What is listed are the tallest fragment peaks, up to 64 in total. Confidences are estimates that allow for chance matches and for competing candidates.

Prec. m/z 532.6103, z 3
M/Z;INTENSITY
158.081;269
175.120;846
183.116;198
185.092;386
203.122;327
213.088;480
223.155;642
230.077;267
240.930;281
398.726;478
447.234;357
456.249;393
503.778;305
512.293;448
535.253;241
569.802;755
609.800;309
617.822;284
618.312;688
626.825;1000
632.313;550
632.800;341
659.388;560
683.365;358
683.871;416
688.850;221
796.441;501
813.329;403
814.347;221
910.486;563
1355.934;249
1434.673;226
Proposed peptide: ETINDLNHNEIKR (prob. 0.99)
Formula: C66H110N22O24; Precursor error: +1.7 ppm; Explained intensity: 64%; Cleavages seen: 8 of 12; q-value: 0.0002; Measured neutral mass: 1594.809 Da
Peak assignments: y1 (175.120) | b2-18 (213.088) | internal ND (230.077) | y6^2 (398.726) | y7-17^2 (447.234) | internal INDL (456.249) | y8-17^2 (503.778) | y8^2 (512.293) | y9^2 (569.802) | y10-18^2 (617.822) | y10-17^2 (618.312) | y10^2 (626.825) | y5 (659.388) | y11^2 (683.365) | y11^2 13C (683.871) | y6 (796.441) | y7 (910.486)

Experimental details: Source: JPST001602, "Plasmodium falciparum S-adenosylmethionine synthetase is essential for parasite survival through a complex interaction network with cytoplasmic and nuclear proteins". Sample details: organism: Plasmodium falciparum; strain: NF54; extract: streptavidin pull-down of biotinylated proteins; method: nanoLC-MS/MS Orbitrap Exploris 480 DDA positive mode. The digestion used trypsin. The data were collected using HCD fragmentation.